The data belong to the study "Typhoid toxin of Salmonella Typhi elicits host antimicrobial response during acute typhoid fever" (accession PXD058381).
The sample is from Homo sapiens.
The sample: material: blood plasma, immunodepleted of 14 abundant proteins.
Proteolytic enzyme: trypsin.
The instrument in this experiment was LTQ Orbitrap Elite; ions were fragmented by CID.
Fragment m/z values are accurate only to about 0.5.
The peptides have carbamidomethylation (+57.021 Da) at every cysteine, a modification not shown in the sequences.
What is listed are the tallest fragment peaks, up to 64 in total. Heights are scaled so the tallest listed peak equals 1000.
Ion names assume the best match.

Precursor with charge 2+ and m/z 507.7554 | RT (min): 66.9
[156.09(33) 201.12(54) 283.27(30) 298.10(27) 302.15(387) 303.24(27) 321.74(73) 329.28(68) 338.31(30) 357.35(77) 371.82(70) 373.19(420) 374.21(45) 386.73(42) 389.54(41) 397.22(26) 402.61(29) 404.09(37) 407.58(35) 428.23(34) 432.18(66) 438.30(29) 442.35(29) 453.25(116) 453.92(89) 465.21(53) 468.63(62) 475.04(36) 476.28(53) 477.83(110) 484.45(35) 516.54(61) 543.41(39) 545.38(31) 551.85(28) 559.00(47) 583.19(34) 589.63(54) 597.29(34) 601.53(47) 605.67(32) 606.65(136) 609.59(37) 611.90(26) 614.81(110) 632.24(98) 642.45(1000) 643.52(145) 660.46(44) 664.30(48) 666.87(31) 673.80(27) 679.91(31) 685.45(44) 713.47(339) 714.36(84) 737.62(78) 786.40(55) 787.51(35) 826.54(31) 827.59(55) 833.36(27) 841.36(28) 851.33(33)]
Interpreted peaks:
303.24	y3
432.18	y4
545.38	y5
642.45	y6
713.47	y7
826.54	y8
302.15	b2
373.19	b3
453.25	b4-NH3
374.21	b3 isotope
643.52	y6 isotope
714.36	y7 isotope
ID: [Formyl]-CLAPLEGAR (prob. 90%)
Molecular formula: C42H71N13O14S
Calculated monoisotopic mass: 1013.4964 Da
Error: -0.2 ppm
Bonds covered: 6 of 8
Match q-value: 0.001
From protein: Alpha-1B-glycoprotein (A1BG, P04217)
Protein positions: 325-333
Precursor neutral mass: 1013.496 Da